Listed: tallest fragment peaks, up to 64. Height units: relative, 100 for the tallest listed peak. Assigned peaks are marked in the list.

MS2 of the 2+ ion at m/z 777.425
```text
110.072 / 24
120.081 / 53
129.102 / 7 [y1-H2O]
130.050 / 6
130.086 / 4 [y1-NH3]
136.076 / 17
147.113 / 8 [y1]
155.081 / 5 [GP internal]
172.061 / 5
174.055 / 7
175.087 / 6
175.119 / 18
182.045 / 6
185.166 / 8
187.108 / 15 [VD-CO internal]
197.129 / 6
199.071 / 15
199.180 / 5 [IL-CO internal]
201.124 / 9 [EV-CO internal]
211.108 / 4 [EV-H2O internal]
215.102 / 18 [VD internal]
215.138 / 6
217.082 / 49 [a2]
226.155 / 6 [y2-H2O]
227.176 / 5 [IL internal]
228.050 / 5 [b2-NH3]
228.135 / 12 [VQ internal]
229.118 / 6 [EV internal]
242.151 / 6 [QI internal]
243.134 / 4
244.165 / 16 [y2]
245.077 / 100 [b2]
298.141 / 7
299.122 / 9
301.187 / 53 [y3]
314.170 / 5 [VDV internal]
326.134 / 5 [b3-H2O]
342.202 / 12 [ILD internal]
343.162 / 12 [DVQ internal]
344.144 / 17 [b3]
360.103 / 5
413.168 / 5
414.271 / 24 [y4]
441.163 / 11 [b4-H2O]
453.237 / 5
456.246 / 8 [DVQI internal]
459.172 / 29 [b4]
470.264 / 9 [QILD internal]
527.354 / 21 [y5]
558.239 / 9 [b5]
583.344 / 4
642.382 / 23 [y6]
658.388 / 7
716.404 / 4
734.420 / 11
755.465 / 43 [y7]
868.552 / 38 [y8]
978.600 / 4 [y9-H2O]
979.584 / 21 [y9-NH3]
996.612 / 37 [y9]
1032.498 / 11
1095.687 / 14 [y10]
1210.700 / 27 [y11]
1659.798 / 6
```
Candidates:
  N(+0.98)EVDVQILDLLGPK	fairly high, 95%
Chemical formula: C69H116N16O24
Calculated monoisotopic mass: 1552.8348 Da
Intensity explained: 73%
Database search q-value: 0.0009

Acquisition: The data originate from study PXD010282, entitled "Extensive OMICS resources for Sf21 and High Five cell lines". The study covers Spodoptera frugiperda and Trichoplusia ni. Sample conditions: strain: Sf21; material: cells; extract: tryptic peptides, high pH reversed-phase prefractionated; method: MaxQuant Andromeda peak list, HCD FTMS. The peptides come from proteins digested with trypsin. The peak lists were processed by MaxQuant, which moves fragments of known charge to their 1+ m/z.